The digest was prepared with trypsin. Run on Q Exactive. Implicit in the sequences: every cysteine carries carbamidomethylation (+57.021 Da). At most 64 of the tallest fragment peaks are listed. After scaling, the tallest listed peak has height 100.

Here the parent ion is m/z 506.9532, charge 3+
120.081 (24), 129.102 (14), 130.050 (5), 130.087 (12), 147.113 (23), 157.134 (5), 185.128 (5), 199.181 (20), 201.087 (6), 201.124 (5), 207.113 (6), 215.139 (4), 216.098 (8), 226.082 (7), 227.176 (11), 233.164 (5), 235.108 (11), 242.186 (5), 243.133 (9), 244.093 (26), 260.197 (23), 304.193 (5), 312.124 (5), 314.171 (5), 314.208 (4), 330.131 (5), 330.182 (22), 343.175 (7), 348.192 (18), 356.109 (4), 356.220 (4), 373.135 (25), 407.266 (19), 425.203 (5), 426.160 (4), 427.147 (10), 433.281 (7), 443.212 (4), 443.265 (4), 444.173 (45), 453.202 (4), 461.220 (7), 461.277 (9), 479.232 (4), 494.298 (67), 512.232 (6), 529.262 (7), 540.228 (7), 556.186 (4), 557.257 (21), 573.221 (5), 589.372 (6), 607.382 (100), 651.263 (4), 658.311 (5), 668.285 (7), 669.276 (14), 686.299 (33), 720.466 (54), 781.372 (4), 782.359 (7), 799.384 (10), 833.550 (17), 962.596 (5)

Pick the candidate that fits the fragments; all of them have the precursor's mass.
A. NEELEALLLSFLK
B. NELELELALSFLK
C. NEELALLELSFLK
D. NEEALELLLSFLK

Choose D, NEEALELLLSFLK. How many b and y ions does each candidate match? 12 for A, 7 for B, 10 for C and 15 for D.

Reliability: 0.99
Peak labels: imm(F) at 120.08; y1-18 at 129.10; y1-17 at 130.09; y1 at 147.11; internal-AL-28 at 157.13; internal-AL at 185.13; internal-LL-28 at 199.18; internal-EA at 201.09; internal-LS at 201.12; internal-SF-28 at 207.11; internal-LE-28 at 215.14; a2 at 216.10; b2-18 at 226.08; internal-LL at 227.18; internal-SF at 235.11; y2-18 at 242.19; internal-LE at 243.13; b2 at 244.09; y2 at 260.20; y5^2 at 304.19; internal-EEA-18 at 312.12; internal-EAL at 314.17; internal-LLS at 314.21; internal-EEA at 330.13; internal-LSF-18 at 330.18; internal-LSF at 348.19; b3-17 at 356.11; internal-LEL at 356.22; b3 at 373.14; y3 at 407.27; b4-18 at 426.16; b4-17 at 427.15; internal-EEAL at 443.21; b4 at 444.17; internal-LLSF at 461.28; y4 at 494.30; a5 at 529.26; b5-17 at 540.23; b5 at 557.26; y5-18 at 589.37; y5 at 607.38; a6 at 658.31; b6-18 at 668.29; b6-17 at 669.28; b6 at 686.30; y6 at 720.47; b7-18 at 781.37; b7-17 at 782.36; b7 at 799.38; y7 at 833.55; y8 at 962.60